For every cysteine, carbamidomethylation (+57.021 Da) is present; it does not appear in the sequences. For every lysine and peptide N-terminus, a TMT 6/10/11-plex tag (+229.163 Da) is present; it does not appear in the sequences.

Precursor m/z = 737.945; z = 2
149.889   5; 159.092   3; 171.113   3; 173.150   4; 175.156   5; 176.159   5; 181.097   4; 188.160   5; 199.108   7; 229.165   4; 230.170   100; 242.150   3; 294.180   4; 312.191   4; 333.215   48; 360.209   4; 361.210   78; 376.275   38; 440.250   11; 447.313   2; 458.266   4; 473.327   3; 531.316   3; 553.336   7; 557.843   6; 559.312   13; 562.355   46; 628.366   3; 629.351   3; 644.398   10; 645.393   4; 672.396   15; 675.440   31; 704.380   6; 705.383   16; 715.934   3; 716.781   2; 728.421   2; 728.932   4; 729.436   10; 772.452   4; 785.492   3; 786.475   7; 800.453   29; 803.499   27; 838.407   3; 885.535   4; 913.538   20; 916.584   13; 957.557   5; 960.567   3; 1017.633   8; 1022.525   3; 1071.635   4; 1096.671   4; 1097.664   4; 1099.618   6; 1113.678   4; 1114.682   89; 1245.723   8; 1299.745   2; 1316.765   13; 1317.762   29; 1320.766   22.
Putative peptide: MPTIQLWK (0.99)
Modified residues: only the fixed ones; Bonds covered: 7 of 7; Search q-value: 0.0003; Observed mass: 1473.875 Da; Residues whose order the peaks leave open: none
Labelled peaks: imm. W (159.092) | int(PT-CO) (171.113) | int(PT-H2O) (181.097) | int(PT) (199.108) | tag ion (230.170) | int(IQ) (242.150) | int(PTI-H2O) (294.180) | int(PTI) (312.191) | a1 (333.215) | b1 (361.210) | y1 (376.275) | b2-H2O (440.250) | b2 (458.266) | a3 (531.316) | int(PTIQL) (553.336) | y7^2+ (557.843) | b3 (559.312) | y2 (562.355) | a4 (644.398) | b4 (672.396) | y3 (675.440) | precursor-NH3^2+ (729.436) | y4-H2O (785.492) | y4-NH3 (786.475) | b5 (800.453) | y4 (803.499) | b6 (913.538) | y5 (916.584) | y6 (1017.633) | y7-H2O (1096.671) | y7-NH3 (1097.664) | b7 (1099.618) | y7 (1114.682)

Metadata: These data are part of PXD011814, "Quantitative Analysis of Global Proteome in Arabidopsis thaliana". The analysed material came from Arabidopsis thaliana. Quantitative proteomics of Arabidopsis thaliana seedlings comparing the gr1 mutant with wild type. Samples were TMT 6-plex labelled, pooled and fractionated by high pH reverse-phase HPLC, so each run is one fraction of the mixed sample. Conditions of this sample: material: seedling. Protein cleavage by trypsin. The instrument was Q Exactive, and the fragmentation method was HCD.